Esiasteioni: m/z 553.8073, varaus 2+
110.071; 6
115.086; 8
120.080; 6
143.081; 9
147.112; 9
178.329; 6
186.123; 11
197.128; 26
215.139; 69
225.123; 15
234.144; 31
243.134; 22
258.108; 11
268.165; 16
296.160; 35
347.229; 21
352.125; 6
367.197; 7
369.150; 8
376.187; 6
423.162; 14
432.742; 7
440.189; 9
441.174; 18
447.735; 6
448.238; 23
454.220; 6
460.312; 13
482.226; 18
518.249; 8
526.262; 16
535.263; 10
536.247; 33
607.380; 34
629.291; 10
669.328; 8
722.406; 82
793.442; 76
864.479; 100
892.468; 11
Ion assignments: 147.112 -> y1 | 234.144 -> y2 | 347.229 -> y3 | 460.312 -> y4 | 607.380 -> y5 | 722.406 -> y6 | 793.442 -> y7 | 864.479 -> y8 | 432.742 -> y8 2+ | 243.134 -> b2 | 225.123 -> b2-H2O | 296.160 -> b3-H2O | 367.197 -> b4-H2O | 482.226 -> b5-H2O | 629.291 -> b6-H2O | 215.139 -> a2 | 115.086 -> AA-CO internal | 143.081 -> AA internal | 258.108 -> AAD internal | 376.187 -> DFL internal | 120.080 -> Imm-F
Best match: ELAADFLLSK (confidence 99%)
Elemental formula: C51H83N11O16
Calculated mass: 1105.6019 Da
Error: -1.7 ppm
Observed mass: 1105.600 Da
Residues whose order the peaks leave open: E1-L2

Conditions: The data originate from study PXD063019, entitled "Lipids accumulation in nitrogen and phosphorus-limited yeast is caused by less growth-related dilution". The study covers Yarrowia lipolytica and Rhodotorula toruloides. Protein digestion was performed with trypsin. The spectra were recorded with HCD fragmentation.